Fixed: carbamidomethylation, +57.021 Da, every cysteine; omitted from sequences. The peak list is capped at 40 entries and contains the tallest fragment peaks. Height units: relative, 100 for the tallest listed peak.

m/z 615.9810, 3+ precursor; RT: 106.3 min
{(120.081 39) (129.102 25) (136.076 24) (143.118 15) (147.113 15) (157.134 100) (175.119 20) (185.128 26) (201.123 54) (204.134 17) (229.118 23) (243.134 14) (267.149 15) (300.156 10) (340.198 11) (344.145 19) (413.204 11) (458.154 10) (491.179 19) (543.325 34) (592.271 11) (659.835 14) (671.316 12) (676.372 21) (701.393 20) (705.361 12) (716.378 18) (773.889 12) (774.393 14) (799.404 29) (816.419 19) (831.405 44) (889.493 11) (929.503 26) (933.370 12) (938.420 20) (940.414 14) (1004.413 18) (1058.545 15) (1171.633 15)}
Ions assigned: 147.11 -> y_1; 204.13 -> y_2; 543.33 -> y_5; 701.39 -> y_7; 816.42 -> y_8; 929.50 -> y_9; 1058.55 -> y_10; 1171.63 -> y_11; 659.84 -> y_12(2+); 716.38 -> y_13(2+); 773.89 -> y_14(2+); 831.41 -> y_15(2+); 185.13 -> b_2; 300.16 -> b_3; 129.10 -> y_1-H2O; 799.40 -> y_15-CH4SO(2+); 157.13 -> a_2; 201.12 -> int. LD-CO; 229.12 -> int. LD; 243.13 -> int. IE; 340.20 -> int. PNK; 344.15 -> int. LDD; 491.18 -> int. DDLM[Oxidation]; 774.39 -> y_14(2+) iso1
Matches:
1. ALDDLM[Oxidation]IELDGTPNKGK | confident
Chemical formula: C78H132N20O29S; Precursor error: +1.2 ppm; Explained intensity: 69%; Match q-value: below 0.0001; Order not fixed by the main ion series: A1-L2, G11-T12, P13-K15

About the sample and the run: Sample details: organism: human gut microbiota; material: fecal microbes (stool). Cleavage enzyme: trypsin. Fragment spectra were generated by HCD and measured on Orbitrap Fusion.